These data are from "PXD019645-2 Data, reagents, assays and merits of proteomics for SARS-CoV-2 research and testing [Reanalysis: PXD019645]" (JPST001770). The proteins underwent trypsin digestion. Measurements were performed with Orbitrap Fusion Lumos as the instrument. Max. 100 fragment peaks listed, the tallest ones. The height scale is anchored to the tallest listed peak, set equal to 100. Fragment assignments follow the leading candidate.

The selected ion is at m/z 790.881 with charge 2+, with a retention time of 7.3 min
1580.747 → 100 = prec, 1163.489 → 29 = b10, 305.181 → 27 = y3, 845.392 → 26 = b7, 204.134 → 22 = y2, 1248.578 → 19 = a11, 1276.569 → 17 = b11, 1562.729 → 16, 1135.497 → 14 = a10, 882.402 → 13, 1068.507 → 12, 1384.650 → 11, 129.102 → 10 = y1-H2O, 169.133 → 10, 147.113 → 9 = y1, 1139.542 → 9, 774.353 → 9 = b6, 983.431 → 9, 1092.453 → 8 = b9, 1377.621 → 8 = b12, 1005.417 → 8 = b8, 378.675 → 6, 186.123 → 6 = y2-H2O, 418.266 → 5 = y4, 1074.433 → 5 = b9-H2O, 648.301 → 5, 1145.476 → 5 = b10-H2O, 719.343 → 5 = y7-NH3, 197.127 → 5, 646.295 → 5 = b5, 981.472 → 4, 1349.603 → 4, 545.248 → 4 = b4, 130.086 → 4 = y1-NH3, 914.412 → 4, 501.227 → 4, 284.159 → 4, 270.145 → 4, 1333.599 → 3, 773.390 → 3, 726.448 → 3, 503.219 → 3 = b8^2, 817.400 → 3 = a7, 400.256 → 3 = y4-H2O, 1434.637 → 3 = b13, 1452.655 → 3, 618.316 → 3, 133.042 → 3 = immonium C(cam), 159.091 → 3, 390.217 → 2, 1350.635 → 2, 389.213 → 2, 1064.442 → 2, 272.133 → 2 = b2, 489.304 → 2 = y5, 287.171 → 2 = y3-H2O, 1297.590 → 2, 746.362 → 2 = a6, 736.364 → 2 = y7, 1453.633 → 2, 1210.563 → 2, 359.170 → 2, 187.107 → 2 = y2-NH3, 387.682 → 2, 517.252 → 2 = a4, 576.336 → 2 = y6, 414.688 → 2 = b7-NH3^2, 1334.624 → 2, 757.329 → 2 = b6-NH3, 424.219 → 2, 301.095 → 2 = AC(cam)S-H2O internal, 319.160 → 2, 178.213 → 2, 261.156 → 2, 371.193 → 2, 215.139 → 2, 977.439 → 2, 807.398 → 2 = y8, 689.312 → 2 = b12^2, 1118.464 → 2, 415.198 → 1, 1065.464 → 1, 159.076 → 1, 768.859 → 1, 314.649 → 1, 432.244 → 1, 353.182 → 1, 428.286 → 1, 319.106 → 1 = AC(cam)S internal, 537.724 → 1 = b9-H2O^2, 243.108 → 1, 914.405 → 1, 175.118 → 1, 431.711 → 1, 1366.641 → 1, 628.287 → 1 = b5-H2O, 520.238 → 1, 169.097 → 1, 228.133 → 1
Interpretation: RDC(cam)LTQAC(cam)SALTGK - 0.99
Modified residues: carbamidomethylation on C3 and carbamidomethylation on C8; Formula: C62H109N21O23S2; Monoisotopic mass: 1579.7447 Da; Share of listed intensity explained: 67%; Cleavages seen: 11 of 13; Neutral mass: 1579.747 Da